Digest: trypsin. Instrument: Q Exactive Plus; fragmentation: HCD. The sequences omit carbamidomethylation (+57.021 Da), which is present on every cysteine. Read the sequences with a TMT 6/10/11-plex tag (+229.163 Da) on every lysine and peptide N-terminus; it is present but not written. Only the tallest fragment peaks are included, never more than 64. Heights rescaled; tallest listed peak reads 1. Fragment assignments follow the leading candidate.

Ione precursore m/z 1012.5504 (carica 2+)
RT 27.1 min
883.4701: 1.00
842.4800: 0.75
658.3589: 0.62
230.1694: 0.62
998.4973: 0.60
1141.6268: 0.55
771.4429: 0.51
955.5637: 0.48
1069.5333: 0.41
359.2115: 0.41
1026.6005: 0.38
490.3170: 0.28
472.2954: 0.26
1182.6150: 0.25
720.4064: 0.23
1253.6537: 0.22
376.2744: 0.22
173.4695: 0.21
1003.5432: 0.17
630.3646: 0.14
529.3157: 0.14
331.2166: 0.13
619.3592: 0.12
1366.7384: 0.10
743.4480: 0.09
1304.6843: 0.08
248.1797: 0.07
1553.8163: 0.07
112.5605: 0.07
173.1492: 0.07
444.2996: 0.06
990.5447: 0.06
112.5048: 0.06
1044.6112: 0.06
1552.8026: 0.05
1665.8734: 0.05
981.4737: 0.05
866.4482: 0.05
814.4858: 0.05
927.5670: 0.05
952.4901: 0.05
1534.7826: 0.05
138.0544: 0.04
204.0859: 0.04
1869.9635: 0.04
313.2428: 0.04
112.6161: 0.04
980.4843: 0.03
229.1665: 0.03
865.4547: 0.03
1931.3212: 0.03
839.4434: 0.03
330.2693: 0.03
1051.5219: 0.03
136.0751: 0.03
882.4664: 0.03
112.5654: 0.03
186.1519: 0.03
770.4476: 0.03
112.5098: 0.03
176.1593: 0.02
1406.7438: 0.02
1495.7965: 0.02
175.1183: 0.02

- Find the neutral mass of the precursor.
  M = (m/z − 1.00728) × 2 = 2023.086 Da.

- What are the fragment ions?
  376.2744 y1 +K | 490.3170 y2 +N | 619.3592 y3 +E | 720.4064 y4 +T | 883.4701 y5 +Y | 998.4973 y6 +N[Deamidated] | 1069.5333 y7 +A | 1182.6150 y8 +L | 1253.6537 y9 +A | 1366.7384 y10 +L | 1552.8026 y12 +GE | 1665.8734 y13 +L | 359.2115 b1 +E | 472.2954 b2 +L | 529.3157 b3 +G | 658.3589 b4 +E | 771.4429 b5 +L | 842.4800 b6 +A | 955.5637 b7 +L | 1026.6005 b8 +A | 1141.6268 b9 +N[Deamidated] | 1304.6843 b10 +Y | 1534.7826 b12 +TE | 865.4547 y5-H2O | 866.4482 y5-NH3 | 980.4843 y6-H2O | 981.4737 y6-NH3 | 1051.5219 y7-H2O | 331.2166 a1 | 444.2996 a2 | 630.3646 a4 | 743.4480 a5 | 814.4858 a6 | 927.5670 a7 | 1003.5432 parent-H2O 2+ | 136.0751 Y immonium | 230.1694 intact tag | 1553.8163 y12 isotope

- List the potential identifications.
  ELGELALAN[Deamidated]YTENK (very high)